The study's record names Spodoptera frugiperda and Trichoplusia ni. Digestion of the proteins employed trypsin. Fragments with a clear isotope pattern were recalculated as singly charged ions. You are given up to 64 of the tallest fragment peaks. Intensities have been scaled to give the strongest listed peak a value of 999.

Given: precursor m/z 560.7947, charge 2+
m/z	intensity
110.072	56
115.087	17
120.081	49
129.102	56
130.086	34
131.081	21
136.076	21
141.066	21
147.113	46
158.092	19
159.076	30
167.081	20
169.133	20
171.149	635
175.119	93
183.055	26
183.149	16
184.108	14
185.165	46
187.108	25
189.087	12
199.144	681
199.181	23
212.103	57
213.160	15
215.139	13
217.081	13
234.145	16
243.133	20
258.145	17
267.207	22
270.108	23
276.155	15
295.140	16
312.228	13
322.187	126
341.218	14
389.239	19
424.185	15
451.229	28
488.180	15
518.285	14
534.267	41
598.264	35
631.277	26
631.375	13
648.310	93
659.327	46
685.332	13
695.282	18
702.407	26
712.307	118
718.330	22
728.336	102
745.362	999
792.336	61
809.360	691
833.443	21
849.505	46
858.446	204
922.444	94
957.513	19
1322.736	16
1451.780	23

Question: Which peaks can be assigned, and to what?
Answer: 175.119 is y1; 322.187 is y2; 451.229 is y3; 598.264 is y4; 712.307 is y5; 809.360 is y6; 922.444 is y7; 199.144 is b2; 312.228 is b3; 158.092 is y1-NH3; 534.267 is y4-CH4SO; 648.310 is y5-CH4SO; 695.282 is y5-NH3; 745.362 is y6-CH4SO; 792.336 is y6-NH3; 858.446 is y7-CH4SO; 957.513 is y8-CH4SO; 171.149 is a2; 184.108 is internal-PN-CO; 185.165 is internal-VI-CO; 212.103 is internal-PN; 213.160 is internal-VI; 488.180 is internal-PNM(ox)E; 120.081 is immonium F

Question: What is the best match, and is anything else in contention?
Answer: VVIPNM(ox)EFR
Estimated confidence: 99%

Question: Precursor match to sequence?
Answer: By calculation the m/z is 560.7946, which means an error of +0.2 ppm.

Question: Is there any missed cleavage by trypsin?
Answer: Zero.

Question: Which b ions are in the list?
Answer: b2 and b3.